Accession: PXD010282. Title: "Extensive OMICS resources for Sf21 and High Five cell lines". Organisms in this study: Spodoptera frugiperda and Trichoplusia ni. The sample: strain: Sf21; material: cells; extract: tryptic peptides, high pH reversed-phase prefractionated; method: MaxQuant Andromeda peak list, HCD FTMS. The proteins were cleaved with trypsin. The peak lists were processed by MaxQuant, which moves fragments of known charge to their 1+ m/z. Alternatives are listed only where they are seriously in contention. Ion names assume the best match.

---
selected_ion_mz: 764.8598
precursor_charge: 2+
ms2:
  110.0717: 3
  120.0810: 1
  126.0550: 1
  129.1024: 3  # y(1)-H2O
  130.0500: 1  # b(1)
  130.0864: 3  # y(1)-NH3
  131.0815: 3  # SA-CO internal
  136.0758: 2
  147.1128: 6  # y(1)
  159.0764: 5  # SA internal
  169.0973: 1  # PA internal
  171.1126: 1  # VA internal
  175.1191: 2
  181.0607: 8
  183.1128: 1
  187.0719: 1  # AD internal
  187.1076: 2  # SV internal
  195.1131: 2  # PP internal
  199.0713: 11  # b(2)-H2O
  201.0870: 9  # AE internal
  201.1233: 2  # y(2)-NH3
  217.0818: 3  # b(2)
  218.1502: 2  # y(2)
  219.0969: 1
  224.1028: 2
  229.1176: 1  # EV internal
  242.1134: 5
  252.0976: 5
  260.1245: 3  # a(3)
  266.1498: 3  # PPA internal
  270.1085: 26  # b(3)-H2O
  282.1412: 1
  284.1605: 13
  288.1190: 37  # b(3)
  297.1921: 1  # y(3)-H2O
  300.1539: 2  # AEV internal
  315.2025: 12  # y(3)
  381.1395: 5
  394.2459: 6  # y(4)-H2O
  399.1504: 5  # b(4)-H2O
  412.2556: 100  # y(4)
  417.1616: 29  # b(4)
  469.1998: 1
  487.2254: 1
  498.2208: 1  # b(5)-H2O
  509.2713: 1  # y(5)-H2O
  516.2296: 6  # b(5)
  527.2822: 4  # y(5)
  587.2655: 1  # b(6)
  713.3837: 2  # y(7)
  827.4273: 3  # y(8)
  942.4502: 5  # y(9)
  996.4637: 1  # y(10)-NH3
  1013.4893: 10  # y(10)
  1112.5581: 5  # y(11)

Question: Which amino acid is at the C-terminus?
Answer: Lysine, i.e. K.

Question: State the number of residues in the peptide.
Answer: Residues: 15.

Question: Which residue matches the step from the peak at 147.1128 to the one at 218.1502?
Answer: Between the peaks lies a gap of 71.0374, matching alanine (A), for which the residue mass is 71.0371.

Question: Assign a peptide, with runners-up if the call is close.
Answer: (ac)-SSAEVADNSVDPPAK (0.99)

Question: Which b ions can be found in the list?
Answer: b1, b2, b3, b4, b5 and b6.